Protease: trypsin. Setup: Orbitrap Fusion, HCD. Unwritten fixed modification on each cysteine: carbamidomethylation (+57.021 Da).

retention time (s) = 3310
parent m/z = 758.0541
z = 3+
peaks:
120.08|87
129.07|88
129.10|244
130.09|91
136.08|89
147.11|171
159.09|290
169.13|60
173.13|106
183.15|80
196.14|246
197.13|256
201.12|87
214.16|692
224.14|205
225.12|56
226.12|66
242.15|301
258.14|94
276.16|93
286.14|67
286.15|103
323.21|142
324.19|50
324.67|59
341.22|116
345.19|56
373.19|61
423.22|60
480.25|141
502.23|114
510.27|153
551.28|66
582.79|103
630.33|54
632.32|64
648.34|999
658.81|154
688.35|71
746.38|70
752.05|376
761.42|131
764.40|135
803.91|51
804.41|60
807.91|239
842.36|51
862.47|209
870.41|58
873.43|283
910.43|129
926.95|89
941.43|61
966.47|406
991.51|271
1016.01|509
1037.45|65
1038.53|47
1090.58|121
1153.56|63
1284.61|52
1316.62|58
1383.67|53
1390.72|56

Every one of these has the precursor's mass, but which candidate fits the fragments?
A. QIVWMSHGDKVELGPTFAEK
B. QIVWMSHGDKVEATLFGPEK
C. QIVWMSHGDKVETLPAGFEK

Candidate C.

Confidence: very high, 99%
Marked peaks: 120.08: immonium F | 129.07: int. AG | 129.10: y1-H2O | 130.09: y1-NH3 | 147.11: y1 | 159.09: immonium W | 214.16: a2 | 224.14: b2-H2O | 225.12: b2-NH3 | 226.12: int. PAG | 242.15: b2 | 258.14: y2-H2O | 276.16: y2 | 286.15: int. VW | 323.21: b3-H2O | 324.19: b3-NH3 | 324.67: y6++ | 341.22: b3 | 373.19: int. PAGF | 423.22: y3 | 480.25: y4 | 502.23: int. PAGFE | 510.27: b4-NH3 | 551.28: y5 | 582.79: b10-H2O++ | 630.33: y6-H2O | 632.32: b11-H2O++ | 648.34: y6 | 752.05: precursor-H2O+++ | 761.42: y7 | 764.40: y14++ | 803.91: b14-H2O++ | 804.41: b14-H2O++ iso1 | 807.91: y15++ | 862.47: y8 | 873.43: y16++ | 966.47: y17++ | 991.51: y9 | 1016.01: y18++ | 1037.45: b9-NH3 | 1090.58: y10 | 1390.72: y13
Another precursor seems to contribute: SLYDKWDESFVK (2+), giving 201.12: b2 | 910.43: y7 | 1038.53: y8 | 1153.56: y9 | 1316.62: y10